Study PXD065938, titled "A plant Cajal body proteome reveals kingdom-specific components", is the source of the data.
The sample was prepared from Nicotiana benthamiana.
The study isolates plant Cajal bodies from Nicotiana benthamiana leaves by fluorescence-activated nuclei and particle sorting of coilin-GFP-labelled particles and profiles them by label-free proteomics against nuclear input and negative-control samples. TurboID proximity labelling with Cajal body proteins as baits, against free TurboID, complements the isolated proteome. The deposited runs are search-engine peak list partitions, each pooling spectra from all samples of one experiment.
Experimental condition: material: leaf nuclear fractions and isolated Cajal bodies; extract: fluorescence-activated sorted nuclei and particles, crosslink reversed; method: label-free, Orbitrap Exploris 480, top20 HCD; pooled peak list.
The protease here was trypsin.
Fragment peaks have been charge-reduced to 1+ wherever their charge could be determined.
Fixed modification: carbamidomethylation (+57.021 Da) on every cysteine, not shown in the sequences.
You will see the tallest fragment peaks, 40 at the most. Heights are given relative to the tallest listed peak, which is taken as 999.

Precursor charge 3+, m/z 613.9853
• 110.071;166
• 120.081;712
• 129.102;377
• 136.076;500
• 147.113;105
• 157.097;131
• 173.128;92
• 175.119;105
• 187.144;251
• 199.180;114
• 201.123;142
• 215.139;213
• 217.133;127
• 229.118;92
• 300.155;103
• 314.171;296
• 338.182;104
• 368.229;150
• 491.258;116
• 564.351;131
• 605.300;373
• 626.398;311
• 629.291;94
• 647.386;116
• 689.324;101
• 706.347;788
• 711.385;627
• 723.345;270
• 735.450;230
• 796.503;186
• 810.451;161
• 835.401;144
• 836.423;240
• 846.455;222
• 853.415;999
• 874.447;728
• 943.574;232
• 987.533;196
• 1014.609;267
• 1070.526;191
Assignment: TVHLLM[Oxidation]YLFTNTNTR
Certainty: very high
Theoretical neutral mass: 1838.9349 Da | Intensity explained: 63% | Precursor neutral mass: 1838.934 Da | Residues whose order the peaks leave open: T1-V2, T12-T14
Peak identities: 853.415 = y7, 706.347 = y6, 874.447 = b7, 120.081 = immonium F, 711.385 = b6, 136.076 = immonium Y, 605.300 = y5, 846.455 = a7, 987.533 = b8, 110.071 = immonium H, 810.451 = b7-CH4SO, 835.401 = y7-H2O, 201.123 = b2, 564.351 = b5, 217.133 = b4-H2O²⁺, 491.258 = y4, 647.386 = b6-CH4SO, 175.119 = y1, 338.182 = b3, 689.324 = y6-NH3, 173.128 = a2